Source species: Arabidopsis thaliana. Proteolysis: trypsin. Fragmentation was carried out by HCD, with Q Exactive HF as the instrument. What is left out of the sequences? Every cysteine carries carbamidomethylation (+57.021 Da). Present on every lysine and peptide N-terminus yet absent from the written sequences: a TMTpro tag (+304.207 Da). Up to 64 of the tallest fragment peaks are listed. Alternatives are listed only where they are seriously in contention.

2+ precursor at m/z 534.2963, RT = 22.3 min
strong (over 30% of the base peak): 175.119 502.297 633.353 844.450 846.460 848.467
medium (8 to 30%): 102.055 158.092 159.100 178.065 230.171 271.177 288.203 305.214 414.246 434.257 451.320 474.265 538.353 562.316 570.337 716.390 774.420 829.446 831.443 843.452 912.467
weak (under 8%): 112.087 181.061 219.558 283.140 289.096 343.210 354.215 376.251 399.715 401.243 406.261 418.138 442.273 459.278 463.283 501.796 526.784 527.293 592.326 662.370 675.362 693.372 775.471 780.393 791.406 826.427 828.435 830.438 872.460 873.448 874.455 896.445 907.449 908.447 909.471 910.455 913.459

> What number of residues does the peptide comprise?
Peptide length = 7 residues.

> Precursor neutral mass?
A neutral mass of 1066.578 Da follows from (m/z − 1.00728) × 2.

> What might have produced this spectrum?
EGAAM[Oxidation]IR
Confidence: almost certain
Could also be: none in contention

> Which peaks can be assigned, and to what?
102.055 (immonium E), 112.087 (immonium R-NH3), 158.092 (y1-NH3), 175.119 (y1), 271.177 (y2-NH3), 288.203 (y2), 305.214 (tag ion), 406.261 (a1), 434.257 (b1), 463.283 (a2), 502.297 (prec-CH4SO++), 562.316 (b3), 570.337 (y6-CH4SO), 633.353 (b4), 716.390 (b5-CH4SO), 780.393 (b5)

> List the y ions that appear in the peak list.
y1 and y2.

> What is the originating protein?
Pyridoxal 5'-phosphate synthase subunit PDX1.1 (PDX11, O80448), residues 158 to 164 (not unique: other genes encoding it, 6).

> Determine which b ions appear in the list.
b1, b3, b4 and b5.

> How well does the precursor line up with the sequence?
Referenced to the computed m/z of 534.2956, the error is +1.4 ppm.